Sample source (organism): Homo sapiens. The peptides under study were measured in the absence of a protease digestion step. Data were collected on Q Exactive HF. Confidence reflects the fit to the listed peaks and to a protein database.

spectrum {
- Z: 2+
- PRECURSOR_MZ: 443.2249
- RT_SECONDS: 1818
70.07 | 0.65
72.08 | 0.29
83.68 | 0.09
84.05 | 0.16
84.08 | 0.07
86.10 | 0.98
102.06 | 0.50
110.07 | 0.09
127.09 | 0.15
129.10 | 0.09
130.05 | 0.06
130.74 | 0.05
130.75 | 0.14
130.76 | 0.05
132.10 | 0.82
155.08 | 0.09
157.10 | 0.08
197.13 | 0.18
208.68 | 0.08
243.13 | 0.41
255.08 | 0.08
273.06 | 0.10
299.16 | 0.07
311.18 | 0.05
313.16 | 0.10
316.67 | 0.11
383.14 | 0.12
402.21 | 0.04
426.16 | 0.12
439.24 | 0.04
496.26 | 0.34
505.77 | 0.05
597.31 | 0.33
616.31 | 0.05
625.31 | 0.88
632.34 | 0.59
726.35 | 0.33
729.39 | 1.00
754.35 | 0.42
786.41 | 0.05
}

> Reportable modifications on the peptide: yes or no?
The answer is no.

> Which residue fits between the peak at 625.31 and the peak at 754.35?
Peak-to-peak difference 129.04; matches glutamate (E), residue mass 129.04.

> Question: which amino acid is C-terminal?
Leucine or isoleucine, symbol L/I.

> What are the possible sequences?
1. GPRAGGEEL (prob. 0.99)

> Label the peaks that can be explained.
{"immonium L/I": 86.10, "b7": 625.31, "y1": 132.10, "immonium P": 70.07, "immonium E": 102.06, "b8": 754.35, "y2-H2O": 243.13, "b6": 496.26, "a8": 726.35, "a7": 597.31, "immonium E-H2O": 84.05, "a2": 127.09, "b7++": 313.16, "b2": 155.08, "b3": 311.18, "b5": 439.24}

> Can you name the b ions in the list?
b2, b3, b5, b6, b7 and b8.

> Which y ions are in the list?
y1.

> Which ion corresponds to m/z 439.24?
The annotation at m/z 439.24 is b5, which stands for the first 5 residues (GPRAG), charge 1+.